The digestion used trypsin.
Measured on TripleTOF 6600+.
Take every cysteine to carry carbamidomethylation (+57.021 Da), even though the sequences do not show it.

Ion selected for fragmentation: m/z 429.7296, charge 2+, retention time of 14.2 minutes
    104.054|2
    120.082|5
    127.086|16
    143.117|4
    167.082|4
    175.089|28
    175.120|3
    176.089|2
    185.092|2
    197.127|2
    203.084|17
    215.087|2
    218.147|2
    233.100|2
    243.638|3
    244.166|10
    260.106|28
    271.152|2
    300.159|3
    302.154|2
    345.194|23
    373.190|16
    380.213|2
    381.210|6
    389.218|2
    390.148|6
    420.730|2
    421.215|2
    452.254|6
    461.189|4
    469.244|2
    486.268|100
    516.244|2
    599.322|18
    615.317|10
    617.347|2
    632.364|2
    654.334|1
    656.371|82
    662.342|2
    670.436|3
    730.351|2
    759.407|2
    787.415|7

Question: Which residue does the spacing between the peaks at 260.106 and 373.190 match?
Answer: Here the gap is 113.084, a match for leucine or isoleucine (L/I) with its residue mass of 113.084.

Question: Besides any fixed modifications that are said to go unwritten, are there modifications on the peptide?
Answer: Negative.

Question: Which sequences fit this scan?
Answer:
* AMGLPVDR, very high, 99%

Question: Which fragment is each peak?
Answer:
486.27	y4
656.37	y6
260.11	b3
175.09	a2
345.19	a4
203.08	b2
373.19	b4
787.42	y7
243.64	y4++
175.12	y1
197.13	internal PV
389.22	y3
420.73	p-H2O++
469.24	y4-NH3
302.15	internal MGL
421.22	p-NH3++
104.05	imm. M

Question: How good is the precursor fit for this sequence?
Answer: Referenced to the computed m/z of 429.7287, the error is +2.0 ppm.

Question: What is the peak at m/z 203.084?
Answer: The signal at m/z 203.084 corresponds to b2, namely the first 2 residues (AM), charge 1+.

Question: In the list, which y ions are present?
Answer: y1, y3, y4, y6 and y7.